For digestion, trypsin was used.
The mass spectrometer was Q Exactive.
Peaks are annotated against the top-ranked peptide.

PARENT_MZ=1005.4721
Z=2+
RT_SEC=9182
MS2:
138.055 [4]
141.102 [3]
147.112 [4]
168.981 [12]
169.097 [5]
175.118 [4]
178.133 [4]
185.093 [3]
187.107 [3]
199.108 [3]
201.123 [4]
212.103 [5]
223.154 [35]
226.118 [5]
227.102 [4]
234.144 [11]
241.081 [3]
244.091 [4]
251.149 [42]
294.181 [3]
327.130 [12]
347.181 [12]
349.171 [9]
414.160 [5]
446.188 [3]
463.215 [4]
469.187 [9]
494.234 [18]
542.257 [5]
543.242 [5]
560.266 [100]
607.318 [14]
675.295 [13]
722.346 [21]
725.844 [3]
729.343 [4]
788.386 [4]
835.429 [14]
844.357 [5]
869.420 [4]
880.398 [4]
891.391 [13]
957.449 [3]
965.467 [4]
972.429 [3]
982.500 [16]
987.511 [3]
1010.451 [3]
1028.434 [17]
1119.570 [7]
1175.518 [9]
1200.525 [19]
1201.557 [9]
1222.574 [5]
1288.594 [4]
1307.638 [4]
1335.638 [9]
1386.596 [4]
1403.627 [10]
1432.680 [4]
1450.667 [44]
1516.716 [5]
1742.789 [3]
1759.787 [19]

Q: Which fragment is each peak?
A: 147.112 [y1], 212.103 [internal PN], 223.154 [a2], 234.144 [y2], 244.091 [internal NE], 251.149 [b2], 327.130 [internal DPN], 347.181 [b3-H2O], 349.171 [y3], 414.160 [internal PNDS], 446.188 [y4-NH3], 463.215 [y4], 469.187 [internal HCID], 494.234 [b4], 542.257 [y5-H2O], 543.242 [y5-NH3], 560.266 [y5], 607.318 [b5], 675.295 [y6], 722.346 [b6], 725.844 [b12++], 788.386 [y7], 835.429 [b7], 880.398 [y15++], 891.391 [y8], 965.467 [b8-NH3], 982.500 [b8], 1010.451 [y9-H2O], 1028.434 [y9], 1119.570 [b9], 1175.518 [y10], 1222.574 [b10], 1288.594 [y11], 1335.638 [b11], 1386.596 [y12-NH3], 1403.627 [y12], 1432.680 [b12-H2O], 1450.667 [b12], 1516.716 [y13], 1742.789 [y15-NH3], 1759.787 [y15]

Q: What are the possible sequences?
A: HLNEIDLFHCIDPNDSK - firm

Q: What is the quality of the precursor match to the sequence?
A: Computed m/z 1005.4729, giving -0.8 ppm error.